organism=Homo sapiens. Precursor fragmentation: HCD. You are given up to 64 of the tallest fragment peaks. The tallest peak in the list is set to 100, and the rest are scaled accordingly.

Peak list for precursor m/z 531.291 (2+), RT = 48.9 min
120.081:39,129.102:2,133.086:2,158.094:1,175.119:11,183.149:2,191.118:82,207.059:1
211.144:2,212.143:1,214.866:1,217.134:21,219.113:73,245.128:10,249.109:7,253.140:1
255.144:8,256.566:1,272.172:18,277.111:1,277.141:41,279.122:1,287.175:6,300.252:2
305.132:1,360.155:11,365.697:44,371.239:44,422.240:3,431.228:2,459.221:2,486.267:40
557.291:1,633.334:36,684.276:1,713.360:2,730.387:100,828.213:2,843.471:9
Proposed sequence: AFLPFDVPR
Est. probability: 99%
Molecular formula: C52H76N12O12
Calculated monoisotopic mass: 1060.5706 Da
Share of listed intensity explained: 88%
Cleavages seen: 7 of 8
Protein: Transmembrane protein 79 (TMEM79, Q9BSE2)
Protein positions: 220-228
Taxon: Homo sapiens
Measured neutral mass: 1060.567 Da
Order not shown by the fragments: A1-F2
Explained peaks:
- y6, 730.387
- a2, 191.118
- b2, 219.113
- y3, 371.239
- y6^2+, 365.697
- y4, 486.267
- F immonium, 120.081
- y5, 633.334
- internal PF-28, 217.134
- y2, 272.172
- y1, 175.119
- internal PFD, 360.155
- internal PF, 245.128
- y7, 843.471
- y2-17, 255.144
- y7^2+, 422.240
- internal LP-28, 183.149
- internal LP, 211.144
- y6-17, 713.360
- internal PFDV, 459.221
- y1-17, 158.094